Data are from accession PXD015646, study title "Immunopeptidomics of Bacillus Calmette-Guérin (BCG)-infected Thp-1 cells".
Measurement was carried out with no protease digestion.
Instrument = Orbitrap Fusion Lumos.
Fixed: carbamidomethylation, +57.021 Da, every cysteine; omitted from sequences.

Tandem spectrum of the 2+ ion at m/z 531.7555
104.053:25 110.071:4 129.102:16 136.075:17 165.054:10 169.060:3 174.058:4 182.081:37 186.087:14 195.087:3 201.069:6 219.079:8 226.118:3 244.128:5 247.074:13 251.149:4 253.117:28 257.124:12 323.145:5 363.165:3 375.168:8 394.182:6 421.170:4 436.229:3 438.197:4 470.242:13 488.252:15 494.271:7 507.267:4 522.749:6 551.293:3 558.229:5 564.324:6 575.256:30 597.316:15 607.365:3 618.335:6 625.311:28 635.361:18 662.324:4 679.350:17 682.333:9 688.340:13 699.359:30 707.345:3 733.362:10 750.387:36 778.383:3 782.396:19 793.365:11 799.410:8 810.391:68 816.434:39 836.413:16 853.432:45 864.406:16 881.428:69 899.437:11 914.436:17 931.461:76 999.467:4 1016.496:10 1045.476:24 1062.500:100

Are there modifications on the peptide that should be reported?
Nope.

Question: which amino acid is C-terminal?
Tyrosine, written Y.

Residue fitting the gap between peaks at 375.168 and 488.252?
The distance between the peaks is 113.084, which fits the residue mass of leucine or isoleucine (L/I), 113.084.

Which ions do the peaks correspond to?
182.081 y1, 253.117 y2, 438.197 y4, 575.256 y5, 688.340 y6, 816.434 y7, 931.461 y8, 247.074 b2, 375.168 b3, 488.252 b4, 625.311 b5, 682.333 b6, 810.391 b7, 881.428 b8, 363.165 y3-H2O, 421.170 y4-NH3, 558.229 y5-NH3, 799.410 y7-NH3, 914.436 y8-NH3, 470.242 b4-H2O, 793.365 b7-NH3, 864.406 b8-NH3, 219.079 a2, 597.316 a5, 782.396 a7, 853.432 a8, 522.749 prec-H2O++, 1062.500 prec, 186.087 internal-GQ, 195.087 internal-HG, 244.128 internal-DK, 251.149 internal-IH, 257.124 internal-GQA, 323.145 internal-HGQ, 394.182 internal-HGQA, 436.229 internal-IHGQ, 494.271 internal-DKIH, 104.053 Imm-M, 110.071 Imm-H, 136.075 Imm-Y

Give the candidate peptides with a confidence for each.
#1 MDKIHGQAY	firm

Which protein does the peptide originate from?
Zinc finger MYM-type protein 1 (ZMYM1, Q5SVZ6, Homo sapiens), residues 708 to 716.